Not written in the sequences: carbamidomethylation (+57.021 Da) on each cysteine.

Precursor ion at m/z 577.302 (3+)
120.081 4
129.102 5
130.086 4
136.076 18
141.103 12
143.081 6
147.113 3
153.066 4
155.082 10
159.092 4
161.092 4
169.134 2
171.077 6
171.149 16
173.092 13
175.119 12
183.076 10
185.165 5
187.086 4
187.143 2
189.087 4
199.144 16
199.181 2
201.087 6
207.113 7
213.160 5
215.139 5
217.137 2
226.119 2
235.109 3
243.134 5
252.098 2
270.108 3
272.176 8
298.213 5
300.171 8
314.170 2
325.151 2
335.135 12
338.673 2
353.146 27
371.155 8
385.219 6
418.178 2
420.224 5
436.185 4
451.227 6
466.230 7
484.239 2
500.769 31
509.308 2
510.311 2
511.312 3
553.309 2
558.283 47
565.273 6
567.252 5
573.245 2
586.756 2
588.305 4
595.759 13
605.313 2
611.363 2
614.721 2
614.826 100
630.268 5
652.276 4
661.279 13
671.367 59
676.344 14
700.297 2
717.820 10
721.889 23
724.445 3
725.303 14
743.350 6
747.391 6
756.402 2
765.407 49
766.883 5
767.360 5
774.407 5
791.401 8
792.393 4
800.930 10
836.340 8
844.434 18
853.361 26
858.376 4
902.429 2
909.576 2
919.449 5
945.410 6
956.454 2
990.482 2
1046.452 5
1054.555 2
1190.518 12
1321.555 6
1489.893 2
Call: EASTLIDRPAPQFER (firm)
Modifications: none
Chemical formula: C75H120N22O25
Calculated monoisotopic mass: 1728.8795 Da
Bond coverage: 11 of 14
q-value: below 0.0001
Source protein: Band 4.1-like protein 2 (Epb41l2, O70318)
Residues: 520-534
Neutral mass: 1728.884 Da
Fragment assignments: 175.119 y1 +R, 451.227 y3 +FE, 226.119 y3++, 676.344 y5 +PQ, 338.673 y5++, 844.434 y7 +PA, 500.769 y8++ +R, 558.283 y9++ +D, 614.826 y10++ +I, 671.367 y11++ +L, 721.889 y12++ +T, 765.407 y13++ +S, 800.930 y14++ +A, 201.087 b2 +EA, 1054.555 b10, 756.402 y13-H2O++, 183.076 b2-H2O, 270.108 b3-H2O, 371.155 b4-H2O, 484.239 b5-H2O, 173.092 a2, 161.092 int ST-CO, 171.077 int ST-H2O, 187.143 int TL-CO, 189.087 int ST, 215.139 int TL, 385.219 int IDR, 120.081 imm(F)
Apparently also in the isolation window: VVVLMGSTSDLGHCEK (3+, m/z 577.95): 147.113 y1, 199.144 b2, 298.213 b3, 436.185 y3, 573.245 y4, 630.268 y5, 743.350 y6, 858.376 y7, 945.410 y8, 1046.452 y9, 1190.518 y11, 1321.555 y12

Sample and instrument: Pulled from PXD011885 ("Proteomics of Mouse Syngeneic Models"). Sample organism: Mus musculus. Ten commonly used mouse syngeneic tumor models were characterised by proteomics, alongside genomics and transcriptomics, to compare them with human tumors for immuno-oncology model selection. Cells grown in vitro and tumors grown in immunocompetent strain-matched mice were split into membrane-enriched and soluble fractions. These runs are membrane fractions, one per model. Conditions of this sample: strain: MC38; tumor type: colorectal cancer; extract: membrane-enriched fraction. Protease used: trypsin. Data were collected with HCD fragmentation on Q Exactive.